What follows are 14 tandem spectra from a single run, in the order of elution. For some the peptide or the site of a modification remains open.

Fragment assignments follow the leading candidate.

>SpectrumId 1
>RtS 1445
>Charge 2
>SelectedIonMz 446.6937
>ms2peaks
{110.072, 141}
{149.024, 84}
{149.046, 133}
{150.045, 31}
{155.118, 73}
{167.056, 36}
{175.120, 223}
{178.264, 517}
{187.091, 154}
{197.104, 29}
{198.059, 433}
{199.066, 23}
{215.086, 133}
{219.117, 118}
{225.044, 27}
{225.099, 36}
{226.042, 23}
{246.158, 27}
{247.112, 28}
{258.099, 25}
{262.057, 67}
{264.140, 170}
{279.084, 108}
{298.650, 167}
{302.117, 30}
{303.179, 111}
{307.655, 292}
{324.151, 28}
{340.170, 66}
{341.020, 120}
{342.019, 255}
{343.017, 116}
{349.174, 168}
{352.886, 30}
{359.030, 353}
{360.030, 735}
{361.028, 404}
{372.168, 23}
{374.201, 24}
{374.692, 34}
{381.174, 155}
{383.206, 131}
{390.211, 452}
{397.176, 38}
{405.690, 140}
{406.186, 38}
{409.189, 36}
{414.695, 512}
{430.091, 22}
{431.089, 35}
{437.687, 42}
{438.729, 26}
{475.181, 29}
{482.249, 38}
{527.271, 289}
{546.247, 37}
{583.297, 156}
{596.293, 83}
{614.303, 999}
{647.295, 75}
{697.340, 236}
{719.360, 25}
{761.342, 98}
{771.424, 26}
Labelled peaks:
- y1 +R, 175.120
- y2 +A, 246.158
- y3 +G, 303.179
- y4 +S, 390.211
- y5 +H, 527.271
- y5(2+), 264.140
- y6 +S, 614.303
- y6(2+), 307.655
- y7 +M[+15.9949], 761.342
- y7(2+), 381.174
- b2 +MM[+15.9949], 279.084
- y6-H2O, 596.293
- y6-H2O(2+), 298.650
- y7-CH4SO, 697.340
- y7-CH4SO(2+), 349.174
- y7-H2O(2+), 372.168
- b2-CH4SO, 215.086
- b3-CH4SO, 302.117
- parent-CH4SO(2+), 414.695
- parent-H2O(2+), 437.687
- imm(H), 110.072
Matches:
1) MM[+15.9949]SHSGAR, near certain, 99%

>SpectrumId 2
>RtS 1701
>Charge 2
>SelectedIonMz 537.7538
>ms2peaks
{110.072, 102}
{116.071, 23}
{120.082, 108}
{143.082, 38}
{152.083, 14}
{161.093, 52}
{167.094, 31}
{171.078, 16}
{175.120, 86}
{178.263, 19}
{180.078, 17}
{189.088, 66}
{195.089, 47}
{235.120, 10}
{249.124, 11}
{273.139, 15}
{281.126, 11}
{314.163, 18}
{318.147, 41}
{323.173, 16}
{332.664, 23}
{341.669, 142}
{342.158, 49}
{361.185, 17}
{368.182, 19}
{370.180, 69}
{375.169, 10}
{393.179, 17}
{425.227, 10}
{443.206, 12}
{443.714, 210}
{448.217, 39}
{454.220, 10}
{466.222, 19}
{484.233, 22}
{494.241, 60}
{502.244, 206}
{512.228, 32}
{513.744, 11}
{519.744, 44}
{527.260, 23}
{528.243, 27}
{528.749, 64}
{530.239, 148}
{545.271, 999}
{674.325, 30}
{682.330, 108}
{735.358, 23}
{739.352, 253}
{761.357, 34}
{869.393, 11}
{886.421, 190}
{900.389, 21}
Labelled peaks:
- y1 +R, 175.120
- y3 +GE, 361.185
- y4 +S, 448.217
- y5 +P, 545.271
- y5(2+), 273.139
- y6 +H, 682.330
- y6(2+), 341.669
- y7 +G, 739.352
- y7(2+), 370.180
- y8 +F, 886.421
- y8(2+), 443.714
- y9(2+) +T, 494.241
- b2 +ST, 189.088
- b4 +FG, 393.179
- b5 +H, 530.239
- b9, 900.389
- y5-H2O, 527.260
- y5-NH3, 528.243
- y6-H2O(2+), 332.664
- y8-NH3, 869.393
- b2-H2O, 171.078
- b3-H2O, 318.147
- b4-H2O, 375.169
- b5-H2O, 512.228
- a2, 161.093
- a5, 502.244
- parent-H2O(2+), 528.749
- int. GH-CO, 167.094
- int. GH, 195.089
- int. HP, 235.120
- int. TF, 249.124
- int. FGH, 342.158
- int. TFGH, 443.206
- imm(H), 110.072
- imm(F), 120.082
Matches:
1) STFGHPSGER, near certain, 99%

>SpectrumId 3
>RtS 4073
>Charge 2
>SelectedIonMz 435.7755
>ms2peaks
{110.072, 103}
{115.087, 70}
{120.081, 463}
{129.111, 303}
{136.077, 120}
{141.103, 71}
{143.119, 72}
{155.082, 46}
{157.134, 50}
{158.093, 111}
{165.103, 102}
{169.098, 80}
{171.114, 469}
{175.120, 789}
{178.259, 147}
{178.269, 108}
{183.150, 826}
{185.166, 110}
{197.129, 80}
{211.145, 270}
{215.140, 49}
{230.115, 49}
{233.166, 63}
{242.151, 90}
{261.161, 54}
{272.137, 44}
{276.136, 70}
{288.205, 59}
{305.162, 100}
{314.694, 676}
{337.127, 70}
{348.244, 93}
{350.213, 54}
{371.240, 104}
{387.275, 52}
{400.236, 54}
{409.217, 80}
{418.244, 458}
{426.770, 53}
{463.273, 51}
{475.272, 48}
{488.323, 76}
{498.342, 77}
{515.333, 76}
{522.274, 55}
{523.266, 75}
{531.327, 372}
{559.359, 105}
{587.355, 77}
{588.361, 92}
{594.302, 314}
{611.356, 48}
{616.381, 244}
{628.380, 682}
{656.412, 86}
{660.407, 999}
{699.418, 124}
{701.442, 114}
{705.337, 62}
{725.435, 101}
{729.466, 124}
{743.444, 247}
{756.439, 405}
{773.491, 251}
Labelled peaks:
- y1 +R, 175.120
- y3 +LV, 387.275
- y4 +T, 488.323
- y5 +A, 559.359
- y6 +T, 660.407
- y7 +I, 773.491
- b2 +PI, 211.145
- y1-NH3, 158.093
- a2, 183.150
- parent-H2O(2+), 426.770
Matches:
1) PITATLVR, near certain, 99%

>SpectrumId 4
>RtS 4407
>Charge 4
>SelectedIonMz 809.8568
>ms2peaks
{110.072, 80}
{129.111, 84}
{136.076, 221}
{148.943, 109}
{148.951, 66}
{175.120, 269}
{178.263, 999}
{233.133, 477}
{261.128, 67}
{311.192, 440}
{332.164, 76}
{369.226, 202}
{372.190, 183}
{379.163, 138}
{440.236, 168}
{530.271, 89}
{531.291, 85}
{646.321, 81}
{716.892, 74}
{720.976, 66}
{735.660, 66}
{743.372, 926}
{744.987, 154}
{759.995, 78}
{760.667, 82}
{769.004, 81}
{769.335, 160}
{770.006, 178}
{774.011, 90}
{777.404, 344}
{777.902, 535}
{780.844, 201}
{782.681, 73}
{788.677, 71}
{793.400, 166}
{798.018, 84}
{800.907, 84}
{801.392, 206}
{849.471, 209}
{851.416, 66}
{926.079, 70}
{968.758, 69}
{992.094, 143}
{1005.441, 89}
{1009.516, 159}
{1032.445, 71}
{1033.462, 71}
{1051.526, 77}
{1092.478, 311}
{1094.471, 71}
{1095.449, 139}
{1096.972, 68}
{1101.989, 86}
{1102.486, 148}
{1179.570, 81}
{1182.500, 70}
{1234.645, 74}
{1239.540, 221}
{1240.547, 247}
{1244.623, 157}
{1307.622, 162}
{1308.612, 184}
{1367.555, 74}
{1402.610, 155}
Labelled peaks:
- y1 +R, 175.120
- y4 +EVQ, 531.291
- y5 +D, 646.321
- y6 +P, 743.372
- y6(2+), 372.190
- y8 +C[+57.0215]E, 1032.445
- y26(3+), 992.094
- b2 +M[+15.9949]I, 261.128
- b3 +A, 332.164
- b20(2+), 1101.989
- a2, 233.133
- imm(H), 110.072
- b20(2+) 13C, 1102.486
Matches:
1) M[+15.9949]IAEGHEVANHTMTHPDLSDC[+57.0215]EPDEVQR as its M+2 isotope, very likely, 85%
2) something unlisted, long shot, 15%

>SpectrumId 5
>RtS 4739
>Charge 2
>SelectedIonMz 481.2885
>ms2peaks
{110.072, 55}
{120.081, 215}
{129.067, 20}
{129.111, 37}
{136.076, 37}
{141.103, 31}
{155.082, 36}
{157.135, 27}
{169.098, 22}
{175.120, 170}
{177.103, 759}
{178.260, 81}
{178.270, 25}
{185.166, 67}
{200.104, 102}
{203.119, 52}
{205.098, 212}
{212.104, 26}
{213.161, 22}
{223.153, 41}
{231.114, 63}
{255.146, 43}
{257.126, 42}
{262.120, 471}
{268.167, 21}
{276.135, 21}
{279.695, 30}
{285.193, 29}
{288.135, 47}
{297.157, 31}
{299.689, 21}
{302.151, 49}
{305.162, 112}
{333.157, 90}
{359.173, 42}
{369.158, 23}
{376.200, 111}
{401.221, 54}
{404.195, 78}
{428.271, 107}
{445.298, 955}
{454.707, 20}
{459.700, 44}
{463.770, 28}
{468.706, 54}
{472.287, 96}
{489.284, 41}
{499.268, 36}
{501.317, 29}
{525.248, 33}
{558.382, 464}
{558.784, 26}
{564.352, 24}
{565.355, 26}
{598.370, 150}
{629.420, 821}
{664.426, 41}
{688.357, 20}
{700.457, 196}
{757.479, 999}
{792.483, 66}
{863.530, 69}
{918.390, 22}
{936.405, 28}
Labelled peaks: no assignments
Matches: no reliable match

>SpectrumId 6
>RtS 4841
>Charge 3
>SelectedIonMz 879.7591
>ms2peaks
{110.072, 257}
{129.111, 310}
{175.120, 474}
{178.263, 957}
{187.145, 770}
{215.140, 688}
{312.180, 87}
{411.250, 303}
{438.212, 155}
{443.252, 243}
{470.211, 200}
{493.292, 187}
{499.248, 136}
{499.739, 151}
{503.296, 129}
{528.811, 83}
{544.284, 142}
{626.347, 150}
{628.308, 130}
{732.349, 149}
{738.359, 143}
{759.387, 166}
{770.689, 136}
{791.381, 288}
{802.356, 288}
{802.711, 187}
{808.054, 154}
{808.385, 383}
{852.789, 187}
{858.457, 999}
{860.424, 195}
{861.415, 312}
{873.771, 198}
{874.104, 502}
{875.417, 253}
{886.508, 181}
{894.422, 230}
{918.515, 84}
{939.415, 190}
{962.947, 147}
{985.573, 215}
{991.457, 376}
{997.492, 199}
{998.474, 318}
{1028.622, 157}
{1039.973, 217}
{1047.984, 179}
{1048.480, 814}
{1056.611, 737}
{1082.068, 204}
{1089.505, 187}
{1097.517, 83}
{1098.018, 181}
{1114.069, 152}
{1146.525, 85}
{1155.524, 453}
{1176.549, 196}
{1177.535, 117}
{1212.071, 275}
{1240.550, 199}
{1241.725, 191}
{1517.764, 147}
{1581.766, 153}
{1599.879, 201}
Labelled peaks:
- y1 +R, 175.120
- y4 +LSQ, 503.296
- y7 +NQD, 860.424
- y8 +H, 997.492
- y8(2+), 499.248
- y16(2+), 894.422
- y17(2+) +H, 962.947
- y18(2+) +G, 991.457
- y19(2+) +N, 1048.480
- y20(2+) +V, 1098.018
- y21(2+) +D, 1155.524
- y21(3+), 770.689
- y22(2+) +I, 1212.071
- y22(3+), 808.385
- b2 +TL, 215.140
- b4 +ID, 443.252
- y19-NH3(2+), 1039.973
- y20-NH3(2+), 1089.505
- y21-H2O(2+), 1146.525
- a2, 187.145
- imm(H), 110.072
Matches:
1) TLIDVNGHTDSTGSLQ[+0.9840]HNQDLSQR, long shot, 30%
2) TLIDVNGHTDSTGSLQHN[+0.9840]QDLSQR, long shot, 30%
3) TLIDVNGHTDSTGSLQHNQ[+0.9840]DLSQR, long shot, 20%
4) something unlisted, long shot, 20%

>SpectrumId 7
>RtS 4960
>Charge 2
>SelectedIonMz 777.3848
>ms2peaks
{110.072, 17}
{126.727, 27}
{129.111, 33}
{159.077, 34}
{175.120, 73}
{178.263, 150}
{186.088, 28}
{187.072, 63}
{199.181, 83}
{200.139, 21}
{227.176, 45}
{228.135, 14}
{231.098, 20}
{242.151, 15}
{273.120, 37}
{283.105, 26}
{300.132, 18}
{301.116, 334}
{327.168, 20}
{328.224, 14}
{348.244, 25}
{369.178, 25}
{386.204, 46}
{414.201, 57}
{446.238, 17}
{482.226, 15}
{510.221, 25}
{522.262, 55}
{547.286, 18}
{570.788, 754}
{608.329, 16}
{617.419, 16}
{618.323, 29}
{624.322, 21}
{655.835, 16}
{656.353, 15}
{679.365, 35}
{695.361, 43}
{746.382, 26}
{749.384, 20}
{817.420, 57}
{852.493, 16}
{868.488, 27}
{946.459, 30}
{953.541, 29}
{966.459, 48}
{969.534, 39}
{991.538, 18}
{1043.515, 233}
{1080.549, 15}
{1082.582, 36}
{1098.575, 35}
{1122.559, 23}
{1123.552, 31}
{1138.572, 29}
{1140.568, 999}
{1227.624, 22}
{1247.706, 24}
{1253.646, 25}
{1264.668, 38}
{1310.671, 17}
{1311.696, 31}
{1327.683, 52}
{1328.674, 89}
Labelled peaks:
- y1 +R, 175.120
- y4 +GVD, 446.238
- y5 +T, 547.286
- y6 +A, 618.323
- y7 +Q, 746.382
- y8 +A, 817.420
- y9 +E, 946.459
- y10 +P, 1043.515
- y10(2+), 522.262
- y11 +P, 1140.568
- y11(2+), 570.788
- y12 +L, 1253.646
- b2 +N[+0.9840]A, 187.072
- b3 +N, 301.116
- b4 +L, 414.201
- y11-H2O, 1122.559
- y11-NH3, 1123.552
- b3-H2O, 283.105
- a2, 159.077
- a3, 273.120
- a4, 386.204
- int. AN, 186.088
- int. NL-CO, 200.139
- int. NL, 228.135
Matches:
1) N[+0.9840]ANLPPEAQATGVDR, likely, 80%
2) NAN[+0.9840]LPPEAQATGVDR, long shot, 15%

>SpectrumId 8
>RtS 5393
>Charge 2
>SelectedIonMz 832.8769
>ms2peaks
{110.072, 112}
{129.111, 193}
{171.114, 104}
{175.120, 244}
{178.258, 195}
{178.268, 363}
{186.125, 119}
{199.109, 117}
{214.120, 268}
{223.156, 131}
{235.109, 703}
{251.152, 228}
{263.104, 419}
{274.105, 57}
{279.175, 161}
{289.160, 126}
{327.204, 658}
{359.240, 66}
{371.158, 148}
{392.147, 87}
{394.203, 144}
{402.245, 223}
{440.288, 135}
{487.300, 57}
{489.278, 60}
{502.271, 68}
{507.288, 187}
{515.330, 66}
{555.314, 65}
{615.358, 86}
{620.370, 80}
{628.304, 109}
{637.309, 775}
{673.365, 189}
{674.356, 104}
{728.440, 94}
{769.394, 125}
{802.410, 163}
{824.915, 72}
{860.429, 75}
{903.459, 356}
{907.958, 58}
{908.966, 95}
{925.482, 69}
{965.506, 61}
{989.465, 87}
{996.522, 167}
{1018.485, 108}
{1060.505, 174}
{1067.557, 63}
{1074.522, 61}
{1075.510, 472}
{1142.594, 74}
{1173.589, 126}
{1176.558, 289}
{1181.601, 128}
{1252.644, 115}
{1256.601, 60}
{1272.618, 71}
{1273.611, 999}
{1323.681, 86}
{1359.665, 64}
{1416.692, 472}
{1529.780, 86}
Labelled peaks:
- y1 +R, 175.120
- y3 +AI, 359.240
- y4 +Q, 487.300
- y6 +GE, 673.365
- y7 +Q[+0.9840], 802.410
- y8 +T, 903.459
- y9 +D, 1018.485
- y10 +G, 1075.510
- y11 +T, 1176.558
- y12 +P, 1273.611
- y12(2+), 637.309
- b2 +DF, 263.104
- b3 +E, 392.147
- y12-H2O(2+), 628.304
- a2, 235.109
- int. PT-CO, 171.114
- int. PT, 199.109
- int. TGD, 274.105
- int. PTGD, 371.158
Matches:
1) DFEPTGDTQ[+0.9840]GEQAIR, near certain, 98%

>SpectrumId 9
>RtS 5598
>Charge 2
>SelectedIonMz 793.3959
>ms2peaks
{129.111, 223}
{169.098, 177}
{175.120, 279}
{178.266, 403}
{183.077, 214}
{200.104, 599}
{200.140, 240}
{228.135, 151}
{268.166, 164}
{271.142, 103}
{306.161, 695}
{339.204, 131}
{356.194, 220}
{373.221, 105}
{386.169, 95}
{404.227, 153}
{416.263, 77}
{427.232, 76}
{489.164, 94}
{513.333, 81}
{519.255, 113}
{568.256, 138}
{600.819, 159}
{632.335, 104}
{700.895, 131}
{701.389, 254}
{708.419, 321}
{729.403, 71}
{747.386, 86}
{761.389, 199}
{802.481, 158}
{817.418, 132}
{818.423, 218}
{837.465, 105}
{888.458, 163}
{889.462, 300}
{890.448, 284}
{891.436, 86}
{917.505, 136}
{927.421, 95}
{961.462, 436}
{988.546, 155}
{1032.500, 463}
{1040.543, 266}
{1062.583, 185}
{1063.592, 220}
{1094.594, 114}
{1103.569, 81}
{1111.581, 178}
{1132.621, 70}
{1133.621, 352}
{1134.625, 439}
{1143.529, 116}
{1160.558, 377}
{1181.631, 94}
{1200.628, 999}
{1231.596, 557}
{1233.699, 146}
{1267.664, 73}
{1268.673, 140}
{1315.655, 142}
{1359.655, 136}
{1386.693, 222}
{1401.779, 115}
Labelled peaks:
- y1 +R, 175.120
- y3 +LQ, 416.263
- y7, 802.481
- y8 +D, 917.505
- y9 +A, 988.546
- y10 +N[+0.9840], 1103.569
- y11 +P, 1200.628
- y11(2+), 600.819
- y12 +D, 1315.655
- y13 +A, 1386.693
- b2 +AQ, 200.104
- b3 +A, 271.142
- b4 +D, 386.169
- b2-NH3, 183.077
Matches:
1) AQADPN[+0.9840]ADTTALLQR, near certain, 99%

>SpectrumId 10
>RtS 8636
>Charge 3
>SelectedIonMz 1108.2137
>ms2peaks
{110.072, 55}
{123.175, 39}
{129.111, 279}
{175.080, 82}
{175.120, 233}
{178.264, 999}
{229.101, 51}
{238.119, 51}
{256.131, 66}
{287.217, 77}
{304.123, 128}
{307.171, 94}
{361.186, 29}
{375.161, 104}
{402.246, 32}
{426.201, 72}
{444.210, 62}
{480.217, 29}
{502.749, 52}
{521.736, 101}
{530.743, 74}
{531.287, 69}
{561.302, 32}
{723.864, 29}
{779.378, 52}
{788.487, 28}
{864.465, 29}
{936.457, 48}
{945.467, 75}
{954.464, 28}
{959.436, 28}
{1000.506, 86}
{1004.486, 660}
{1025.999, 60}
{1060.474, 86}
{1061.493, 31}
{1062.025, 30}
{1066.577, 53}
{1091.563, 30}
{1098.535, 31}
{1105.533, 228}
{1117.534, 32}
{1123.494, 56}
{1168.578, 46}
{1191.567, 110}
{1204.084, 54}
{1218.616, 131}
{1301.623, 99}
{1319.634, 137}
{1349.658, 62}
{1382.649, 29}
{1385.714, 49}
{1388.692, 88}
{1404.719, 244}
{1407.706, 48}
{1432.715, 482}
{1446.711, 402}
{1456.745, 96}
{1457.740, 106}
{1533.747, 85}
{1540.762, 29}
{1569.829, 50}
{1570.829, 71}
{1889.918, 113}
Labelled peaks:
- y1 +R, 175.120
- y3 +AD, 361.186
- y5 +SL, 561.302
- y7 +SM, 779.378
- y9 +PQ, 1004.486
- y9(2+), 502.749
- y10 +T, 1105.533
- y11 +L, 1218.616
- y12 +M, 1349.658
- y13 +P, 1446.711
- y13(2+), 723.864
- y14 +S, 1533.747
- y18, 1889.918
- y18(2+), 945.467
- y29(2+), 1540.762
- b10, 954.464
- b11 +Y, 1117.534
- b13 +TT, 1319.634
- b14 +I, 1432.715
- b10-H2O, 936.457
- b13-H2O, 1301.623
- a14, 1404.719
- int. PM, 229.101
- int. PAS-H2O, 238.119
- int. PAS, 256.131
- int. PTGTS, 444.210
Matches:
1) AAVPASDRDAYTTIPTGTSPMLTPQSMSLADR as its M+1 isotope, very likely, 90%

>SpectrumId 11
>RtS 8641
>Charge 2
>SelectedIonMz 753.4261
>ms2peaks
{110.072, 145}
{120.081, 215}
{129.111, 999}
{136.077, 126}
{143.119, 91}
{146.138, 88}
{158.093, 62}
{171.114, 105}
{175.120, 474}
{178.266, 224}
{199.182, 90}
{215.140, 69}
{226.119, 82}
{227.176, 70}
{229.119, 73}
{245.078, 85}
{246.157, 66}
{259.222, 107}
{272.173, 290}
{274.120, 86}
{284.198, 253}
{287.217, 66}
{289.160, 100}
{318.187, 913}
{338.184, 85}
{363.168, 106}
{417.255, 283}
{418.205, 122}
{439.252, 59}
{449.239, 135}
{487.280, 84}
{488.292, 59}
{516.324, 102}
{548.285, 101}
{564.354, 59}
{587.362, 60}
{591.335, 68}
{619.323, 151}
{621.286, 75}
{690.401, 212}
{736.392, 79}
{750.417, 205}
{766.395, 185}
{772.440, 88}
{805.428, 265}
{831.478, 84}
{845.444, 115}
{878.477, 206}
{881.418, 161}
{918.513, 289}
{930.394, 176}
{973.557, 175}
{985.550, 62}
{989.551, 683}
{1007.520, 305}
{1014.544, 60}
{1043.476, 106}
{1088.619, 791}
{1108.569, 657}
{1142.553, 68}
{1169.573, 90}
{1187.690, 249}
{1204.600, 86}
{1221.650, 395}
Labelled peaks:
- y1 +R, 175.120
- y2 +Y, 338.184
- y4 +LL, 564.354
- y6 +GE, 750.417
- y7 +Q, 878.477
- y8 +E, 1007.520
- y9 +T, 1108.569
- y10 +L, 1221.650
- b2 +GL, 171.114
- b3 +I, 284.198
- y1-NH3, 158.093
- a2, 143.119
- imm(Y), 136.077
Matches:
1) GLILTEQGELLYR as its M+1 isotope, near certain, 99%

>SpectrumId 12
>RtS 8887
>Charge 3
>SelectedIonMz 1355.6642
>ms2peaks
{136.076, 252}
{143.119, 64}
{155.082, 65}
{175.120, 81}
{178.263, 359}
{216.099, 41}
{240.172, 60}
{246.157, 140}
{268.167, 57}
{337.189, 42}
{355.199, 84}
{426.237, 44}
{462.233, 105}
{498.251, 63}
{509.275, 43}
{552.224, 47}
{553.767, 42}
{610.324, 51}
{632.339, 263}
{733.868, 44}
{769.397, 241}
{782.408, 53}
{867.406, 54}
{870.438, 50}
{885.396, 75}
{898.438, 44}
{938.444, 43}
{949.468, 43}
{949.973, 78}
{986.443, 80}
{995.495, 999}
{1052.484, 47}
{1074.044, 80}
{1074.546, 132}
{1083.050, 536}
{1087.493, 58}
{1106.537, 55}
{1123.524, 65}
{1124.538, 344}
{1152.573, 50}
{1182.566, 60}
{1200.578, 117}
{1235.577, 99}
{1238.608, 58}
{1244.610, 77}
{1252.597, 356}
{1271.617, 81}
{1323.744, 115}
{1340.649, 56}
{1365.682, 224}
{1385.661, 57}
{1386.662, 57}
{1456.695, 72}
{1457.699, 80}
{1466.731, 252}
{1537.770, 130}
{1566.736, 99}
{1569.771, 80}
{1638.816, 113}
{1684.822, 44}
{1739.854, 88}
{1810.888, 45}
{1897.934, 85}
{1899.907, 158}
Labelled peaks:
- y1 +R, 175.120
- y2 +A, 246.157
- y4 +SE, 462.233
- y6 +GL, 632.339
- y7 +H, 769.397
- y8 +E, 898.438
- y9 +P, 995.495
- y9(2+), 498.251
- y10 +E, 1124.538
- y11 +Q, 1252.597
- y12 +L, 1365.682
- y13 +T, 1466.731
- y13(2+), 733.868
- y14 +A, 1537.770
- y15 +T, 1638.816
- y16 +T, 1739.854
- y16(2+), 870.438
- y17 +A, 1810.888
- y18 +S, 1897.934
- y18(2+), 949.468
- y21(2+) +PGI, 1083.050
- b8, 885.396
- b9 +T, 986.443
- b10 +T, 1087.493
- b11 +I, 1200.578
- b12 +A, 1271.617
- b13 +N, 1385.661
- b14 +A, 1456.695
- b15 +L, 1569.771
- b18 +NTD, 1899.907
- y10-H2O, 1106.537
- y10-H2O(2+), 553.767
- y11-NH3, 1235.577
- y21-H2O(2+), 1074.044
- y21-NH3(2+), 1074.546
- b11-H2O, 1182.566
- a2, 143.119
- int. PG, 155.082
- int. NT, 216.099
- int. PGI, 268.167
- int. PGIS, 355.199
- int. PGISA, 426.237
- int. PEGMH, 552.224
- imm(Y), 136.076
- y18(2+) 13C, 949.973
- b13 13C, 1386.662
- b14 13C, 1457.699
Matches:
1) GIYPEGMHTTIANALNTDPGISATTATLQEPEHGLSEAR as its M+1 isotope, very likely, 85%
2) something unlisted, long shot, 15%

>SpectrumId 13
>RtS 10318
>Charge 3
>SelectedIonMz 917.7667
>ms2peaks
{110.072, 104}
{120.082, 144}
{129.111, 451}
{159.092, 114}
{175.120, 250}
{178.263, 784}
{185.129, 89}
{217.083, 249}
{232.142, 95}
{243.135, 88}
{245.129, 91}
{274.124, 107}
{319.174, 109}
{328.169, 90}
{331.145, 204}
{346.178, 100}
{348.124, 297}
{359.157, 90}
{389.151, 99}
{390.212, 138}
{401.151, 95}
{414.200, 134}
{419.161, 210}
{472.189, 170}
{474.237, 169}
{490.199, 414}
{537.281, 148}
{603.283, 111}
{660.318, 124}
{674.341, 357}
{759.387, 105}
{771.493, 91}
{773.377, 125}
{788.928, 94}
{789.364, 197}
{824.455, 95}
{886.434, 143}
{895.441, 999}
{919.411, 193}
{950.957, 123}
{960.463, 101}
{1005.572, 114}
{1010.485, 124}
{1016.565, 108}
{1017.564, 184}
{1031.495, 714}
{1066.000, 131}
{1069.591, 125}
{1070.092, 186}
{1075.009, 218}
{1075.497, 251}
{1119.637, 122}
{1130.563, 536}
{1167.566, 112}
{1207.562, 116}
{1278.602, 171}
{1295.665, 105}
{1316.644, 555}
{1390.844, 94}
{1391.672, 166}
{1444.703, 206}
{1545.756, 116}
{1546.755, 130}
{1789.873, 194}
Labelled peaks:
- y1 +R, 175.120
- y2 +G, 232.142
- y3 +S, 319.174
- y4 +A, 390.212
- y5 +F, 537.281
- y6 +H, 674.341
- y7 +D, 789.364
- y9 +IE, 1031.495
- y10 +V, 1130.563
- y11 +W, 1316.644
- y12 +Q, 1444.703
- y13 +T, 1545.756
- y13(2+), 773.377
- y15 +PF, 1789.873
- y15(2+), 895.441
- y17(2+) +TE, 1010.485
- y18(2+) +E, 1075.009
- b2 +TD, 217.083
- b3 +M, 348.124
- b4 +A, 419.161
- b5 +A, 490.199
- b6 +I, 603.283
- y15-H2O(2+), 886.434
- y16-H2O(2+), 950.957
- y18-H2O(2+), 1066.000
- b4-H2O, 401.151
- b5-H2O, 472.189
- int. AI, 185.129
- int. IE, 243.135
- int. PF, 245.129
- int. MAA, 274.124
- int. PFT-H2O, 328.169
- int. PFT, 346.178
- int. DMAA, 389.151
- int. PFTQ, 474.237
- int. PFTQW, 660.318
- int. PFTQWV, 759.387
- imm(H), 110.072
- imm(F), 120.082
- imm(W), 159.092
- y13 13C, 1546.755
Matches:
1) TDMAAIETEPFTQWVIEDHFASGR, near certain, 99%

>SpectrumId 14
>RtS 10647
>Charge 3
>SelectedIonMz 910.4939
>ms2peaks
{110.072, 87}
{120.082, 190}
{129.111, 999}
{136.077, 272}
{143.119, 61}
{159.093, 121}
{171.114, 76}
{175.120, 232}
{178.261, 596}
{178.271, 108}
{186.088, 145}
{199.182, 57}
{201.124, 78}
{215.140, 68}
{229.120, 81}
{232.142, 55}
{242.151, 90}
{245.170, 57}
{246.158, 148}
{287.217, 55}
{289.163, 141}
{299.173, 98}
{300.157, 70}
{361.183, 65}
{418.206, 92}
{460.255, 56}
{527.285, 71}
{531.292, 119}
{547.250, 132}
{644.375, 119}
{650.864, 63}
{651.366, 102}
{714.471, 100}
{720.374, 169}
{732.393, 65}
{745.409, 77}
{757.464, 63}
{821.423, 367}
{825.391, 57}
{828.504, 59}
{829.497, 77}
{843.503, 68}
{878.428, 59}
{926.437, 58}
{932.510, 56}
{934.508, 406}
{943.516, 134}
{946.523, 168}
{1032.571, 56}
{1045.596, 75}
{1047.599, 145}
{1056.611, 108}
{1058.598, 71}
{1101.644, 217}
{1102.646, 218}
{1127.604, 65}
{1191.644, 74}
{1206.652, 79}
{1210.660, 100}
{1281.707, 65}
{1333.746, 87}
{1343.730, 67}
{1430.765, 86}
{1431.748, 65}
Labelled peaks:
- y1 +R, 175.120
- y2 +A, 246.158
- y3 +D, 361.183
- y4 +V, 460.255
- y5 +A, 531.292
- y6 +L, 644.375
- y7 +I, 757.464
- y8 +A, 828.504
- y9 +D, 943.516
- y10 +I, 1056.611
- y13 +GTE, 1343.730
- y14 +S, 1430.765
- b3 +GAL, 242.151
- b4 +G, 299.173
- b6 +EV, 527.285
- y24-H2O(2+), 1206.652
Matches:
1) GALGEVVSTVASQVSGTEIDAILAVDAR as its M+1 isotope, very likely, 90%

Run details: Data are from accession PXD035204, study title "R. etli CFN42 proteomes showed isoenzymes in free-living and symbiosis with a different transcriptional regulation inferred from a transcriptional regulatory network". The sample analysed here came from Rhizobium etli CFN 42. Conditions of this sample: strain: CFN42; material: bacteroids from root nodules; setting: symbiosis with Phaseolus vulgaris; time: 18 days post-inoculation. Proteins were cut into peptides with trypsin. The instrument in this experiment was LTQ; ions were fragmented by HCD.